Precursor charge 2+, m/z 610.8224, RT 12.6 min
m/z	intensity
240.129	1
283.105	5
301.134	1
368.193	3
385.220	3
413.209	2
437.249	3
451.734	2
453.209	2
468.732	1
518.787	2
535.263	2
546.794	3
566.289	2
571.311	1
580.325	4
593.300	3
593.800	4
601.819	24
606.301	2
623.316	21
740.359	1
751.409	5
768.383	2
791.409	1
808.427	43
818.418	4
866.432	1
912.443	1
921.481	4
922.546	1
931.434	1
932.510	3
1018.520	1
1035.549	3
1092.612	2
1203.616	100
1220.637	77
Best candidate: QGNIGKGEYVR [99%]
Elemental formula: C52H85N17O17
Error: -0.6 ppm
Matched intensity: 59%
Bonds covered: 7 of 10
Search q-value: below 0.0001
Species: Flavobacterium johnsoniae
Neutral mass: 1219.630 Da
Residues the ladder does not order: N3-I4, Y9-R11
Annotated peaks:
240.129	1	?
283.105	5	b3-NH3
301.134	1	?
368.193	3	?
385.220	3	a4
413.209	2	b4
437.249	3	y3
451.734	2	?
453.209	2	b5-NH3
468.732	1	?
518.787	2	?
535.263	2	?
546.794	3	y10(2+)
566.289	2	y4
571.311	1	?
580.325	4	b6-H2O
593.300	3	?
593.800	4	?
601.819	24	precursor-H2O(2+)
606.301	2	?
623.316	21	y5
740.359	1	?
751.409	5	y6
768.383	2	?
791.409	1	y7-NH3
808.427	43	y7
818.418	4	?
866.432	1	?
912.443	1	?
921.481	4	?
922.546	1	?
931.434	1	?
932.510	3	?
1018.520	1	y9-NH3
1035.549	3	y9
1092.612	2	?
1203.616	100	?
1220.637	77	precursor

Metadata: Species sampled: Flavobacterium johnsoniae. Peptides were generated by digestion with trypsin. Instrument of acquisition: timsTOF Pro.